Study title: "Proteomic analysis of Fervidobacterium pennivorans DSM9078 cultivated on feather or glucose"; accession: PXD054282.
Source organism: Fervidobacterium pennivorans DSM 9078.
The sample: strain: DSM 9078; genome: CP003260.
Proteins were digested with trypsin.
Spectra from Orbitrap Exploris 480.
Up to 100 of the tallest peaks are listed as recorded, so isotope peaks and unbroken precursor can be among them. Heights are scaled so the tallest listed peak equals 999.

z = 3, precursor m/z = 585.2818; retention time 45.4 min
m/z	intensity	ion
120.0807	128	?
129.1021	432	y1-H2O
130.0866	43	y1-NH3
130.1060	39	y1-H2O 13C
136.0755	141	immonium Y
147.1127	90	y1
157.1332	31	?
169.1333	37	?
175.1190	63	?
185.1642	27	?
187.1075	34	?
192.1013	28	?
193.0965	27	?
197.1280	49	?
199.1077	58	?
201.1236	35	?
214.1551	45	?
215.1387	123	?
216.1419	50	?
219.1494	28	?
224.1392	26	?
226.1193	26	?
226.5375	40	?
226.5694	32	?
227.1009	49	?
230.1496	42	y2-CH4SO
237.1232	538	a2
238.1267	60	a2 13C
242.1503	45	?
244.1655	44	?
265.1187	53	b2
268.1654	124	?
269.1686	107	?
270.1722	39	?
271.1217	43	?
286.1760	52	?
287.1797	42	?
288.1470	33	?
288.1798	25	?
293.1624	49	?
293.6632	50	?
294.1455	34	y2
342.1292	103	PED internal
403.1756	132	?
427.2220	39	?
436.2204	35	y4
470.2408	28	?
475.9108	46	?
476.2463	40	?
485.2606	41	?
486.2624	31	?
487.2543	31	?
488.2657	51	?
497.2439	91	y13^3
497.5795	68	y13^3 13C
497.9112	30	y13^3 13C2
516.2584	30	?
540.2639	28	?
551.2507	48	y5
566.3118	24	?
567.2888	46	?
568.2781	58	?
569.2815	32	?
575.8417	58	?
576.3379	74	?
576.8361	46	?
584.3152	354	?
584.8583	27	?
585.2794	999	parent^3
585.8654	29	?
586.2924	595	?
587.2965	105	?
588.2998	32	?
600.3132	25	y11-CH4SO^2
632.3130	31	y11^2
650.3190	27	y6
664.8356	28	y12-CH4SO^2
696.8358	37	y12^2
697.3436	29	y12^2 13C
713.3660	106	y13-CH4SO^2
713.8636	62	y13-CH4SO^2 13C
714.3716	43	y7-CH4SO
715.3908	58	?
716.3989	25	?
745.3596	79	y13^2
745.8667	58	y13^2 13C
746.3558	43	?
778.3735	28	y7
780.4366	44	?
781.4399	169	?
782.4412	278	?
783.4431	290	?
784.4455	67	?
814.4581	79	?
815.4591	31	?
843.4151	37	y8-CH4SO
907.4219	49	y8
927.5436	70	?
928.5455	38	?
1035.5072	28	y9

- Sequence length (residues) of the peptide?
  Residues: 15.

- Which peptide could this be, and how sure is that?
  TYPEDLKEQVDAAM[+15.9949]K (confidence 99%)